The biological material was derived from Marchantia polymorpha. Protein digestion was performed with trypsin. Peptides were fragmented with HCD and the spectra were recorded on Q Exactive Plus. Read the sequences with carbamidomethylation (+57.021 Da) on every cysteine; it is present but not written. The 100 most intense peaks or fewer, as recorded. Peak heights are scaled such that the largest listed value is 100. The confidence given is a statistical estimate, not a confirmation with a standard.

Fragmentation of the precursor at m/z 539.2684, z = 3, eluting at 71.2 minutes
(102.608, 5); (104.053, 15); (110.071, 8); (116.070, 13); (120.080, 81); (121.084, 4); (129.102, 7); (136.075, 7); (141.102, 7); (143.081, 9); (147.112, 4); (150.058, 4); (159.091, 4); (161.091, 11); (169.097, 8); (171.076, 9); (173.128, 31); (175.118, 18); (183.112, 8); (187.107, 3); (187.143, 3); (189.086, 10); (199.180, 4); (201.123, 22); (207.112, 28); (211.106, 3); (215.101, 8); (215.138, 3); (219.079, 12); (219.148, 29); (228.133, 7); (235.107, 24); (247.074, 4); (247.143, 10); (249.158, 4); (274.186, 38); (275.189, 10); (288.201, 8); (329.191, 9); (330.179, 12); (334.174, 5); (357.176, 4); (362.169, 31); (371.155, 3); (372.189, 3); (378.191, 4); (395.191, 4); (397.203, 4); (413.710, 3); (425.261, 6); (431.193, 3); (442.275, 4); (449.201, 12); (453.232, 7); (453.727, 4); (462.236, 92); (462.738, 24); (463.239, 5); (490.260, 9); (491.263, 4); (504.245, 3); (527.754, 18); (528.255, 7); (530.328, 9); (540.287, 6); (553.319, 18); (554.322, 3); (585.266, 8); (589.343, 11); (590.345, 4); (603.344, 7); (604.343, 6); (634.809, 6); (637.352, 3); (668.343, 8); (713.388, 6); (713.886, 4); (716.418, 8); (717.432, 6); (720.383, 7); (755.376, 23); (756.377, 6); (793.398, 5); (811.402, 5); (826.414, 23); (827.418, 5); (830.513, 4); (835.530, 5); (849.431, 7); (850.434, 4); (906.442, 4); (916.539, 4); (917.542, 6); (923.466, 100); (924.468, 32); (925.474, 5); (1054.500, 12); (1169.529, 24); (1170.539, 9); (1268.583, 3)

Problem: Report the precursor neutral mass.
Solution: That works out to 1614.783 Da: (m/z − 1.00728) × 3.

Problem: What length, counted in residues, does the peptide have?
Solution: A total of 14 residues.

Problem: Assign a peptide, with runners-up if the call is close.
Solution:
1) ISFVDMPASDQHLR: 0.99

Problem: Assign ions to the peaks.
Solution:
- imm(M), 104.053
- imm(H), 110.071
- imm(F), 120.080
- imm(F) isotope, 121.084
- internal PA-CO, 141.102
- internal PA, 169.097
- a2, 173.128
- y1, 175.118
- b2-H2O, 183.112
- internal VD-CO, 187.107
- b2, 201.123
- internal SF-CO, 207.112
- internal VD, 215.101
- internal DM-CO, 219.079
- internal FV-CO, 219.148
- internal SF, 235.107
- internal DM, 247.074
- internal FV, 247.143
- y2, 288.201
- b3-H2O, 330.179
- internal SFV, 334.174
- internal FVD, 362.169
- internal PASD, 371.155
- y6^2+, 378.191
- y7^2+, 413.710
- y3, 425.261
- internal SFVD, 449.201
- y8-H2O^2+, 453.232
- y8-NH3^2+, 453.727
- y8^2+, 462.236
- y8^2+ isotope, 462.738
- y8^2+ 2nd isotope, 463.239
- y9^2+, 527.754
- y9^2+ isotope, 528.255
- y4, 553.319
- y4 isotope, 554.322
- y10^2+, 585.266
- y11^2+, 634.809
- y5, 668.343
- y6, 755.376
- y6 isotope, 756.377
- y7, 826.414
- y7 isotope, 827.418
- y8-NH3, 906.442
- y8, 923.466
- y8 isotope, 924.468
- y8 2nd isotope, 925.474
- y9, 1054.500
- y10, 1169.529
- y10 isotope, 1170.539
- y11, 1268.583

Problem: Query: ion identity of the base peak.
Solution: m/z 923.466, ion y8, the last 8 residues (PASDQHLR), charge 1+.

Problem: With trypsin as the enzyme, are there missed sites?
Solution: It has none.

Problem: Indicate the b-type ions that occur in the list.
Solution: b2.